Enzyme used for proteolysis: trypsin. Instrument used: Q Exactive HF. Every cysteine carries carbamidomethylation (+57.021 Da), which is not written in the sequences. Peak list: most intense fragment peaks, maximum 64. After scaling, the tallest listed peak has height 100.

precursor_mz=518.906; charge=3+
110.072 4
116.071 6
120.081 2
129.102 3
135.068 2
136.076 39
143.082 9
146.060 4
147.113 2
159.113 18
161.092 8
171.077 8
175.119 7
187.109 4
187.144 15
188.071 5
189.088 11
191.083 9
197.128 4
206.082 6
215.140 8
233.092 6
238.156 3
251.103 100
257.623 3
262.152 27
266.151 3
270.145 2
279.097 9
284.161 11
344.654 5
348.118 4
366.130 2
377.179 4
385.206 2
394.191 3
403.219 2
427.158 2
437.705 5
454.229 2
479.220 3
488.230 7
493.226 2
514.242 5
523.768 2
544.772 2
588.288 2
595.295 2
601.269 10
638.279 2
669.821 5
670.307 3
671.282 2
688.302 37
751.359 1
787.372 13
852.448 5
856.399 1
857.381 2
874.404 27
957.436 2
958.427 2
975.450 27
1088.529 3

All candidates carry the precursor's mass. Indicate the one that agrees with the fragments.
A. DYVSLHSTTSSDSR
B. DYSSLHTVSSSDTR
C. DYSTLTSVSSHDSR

Answer: C, DYSTLTSVSSHDSR.

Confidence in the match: secure
Explained peaks: 175.119 y1 | 262.152 y2 | 377.179 y3 | 514.242 y4 | 257.623 y4^2 | 601.269 y5 | 688.302 y6 | 344.654 y6^2 | 787.372 y7 | 394.191 y7^2 | 874.404 y8 | 437.705 y8^2 | 975.450 y9 | 488.230 y9^2 | 1088.529 y10 | 544.772 y10^2 | 595.295 y11^2 | 279.097 b2 | 366.130 b3 | 671.282 y6-NH3 | 856.399 y8-H2O | 857.381 y8-NH3 | 957.436 y9-H2O | 958.427 y9-NH3 | 479.220 y9-H2O^2 | 348.118 b3-H2O | 638.279 b12-H2O^2 | 251.103 a2 | 159.113 internal-SV-CO | 161.092 internal-ST-CO | 171.077 internal-ST-H2O | 187.109 internal-SV | 187.144 internal-TL-CO | 189.088 internal-ST | 197.128 internal-TL-H2O | 215.140 internal-TL | 403.219 internal-STLT | 427.158 internal-SSHD | 110.072 Imm-H | 136.076 Imm-Y